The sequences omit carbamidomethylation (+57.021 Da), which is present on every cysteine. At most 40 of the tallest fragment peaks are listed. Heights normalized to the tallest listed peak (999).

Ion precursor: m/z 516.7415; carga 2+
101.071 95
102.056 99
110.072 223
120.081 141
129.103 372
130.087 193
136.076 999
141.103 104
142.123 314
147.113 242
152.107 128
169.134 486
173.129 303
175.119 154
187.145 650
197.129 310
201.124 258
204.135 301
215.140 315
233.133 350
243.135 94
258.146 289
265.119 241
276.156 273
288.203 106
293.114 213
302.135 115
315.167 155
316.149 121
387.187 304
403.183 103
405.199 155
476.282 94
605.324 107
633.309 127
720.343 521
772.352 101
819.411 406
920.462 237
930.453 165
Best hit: M[+15.9949]IYEFEGK (prob. 90%)
Modified residues: oxidation on M1 | Precursor error: +4.9 ppm | Explained intensity: 34% | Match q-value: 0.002 | Protein match: RNA-binding protein KhpB (khpB, A0AA87TFL8) | Precursor neutral mass: 1031.468 Da | Residues whose order the peaks leave open: M1-I2, Y3-E6
Peak identities: 102.06 [immonium E]; 120.08 [immonium F]; 129.10 [y1-H2O]; 130.09 [y1-NH3]; 136.08 [immonium Y]; 147.11 [y1]; 197.13 [b2-CH4SO]; 204.14 [y2]; 233.13 [a2]; 315.17 [y3-H2O]; 316.15 [y3-NH3]; 772.35 [y6]

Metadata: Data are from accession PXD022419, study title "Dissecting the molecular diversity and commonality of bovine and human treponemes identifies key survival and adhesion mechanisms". Proteolysis was carried out with trypsin. The data come from Q Exactive.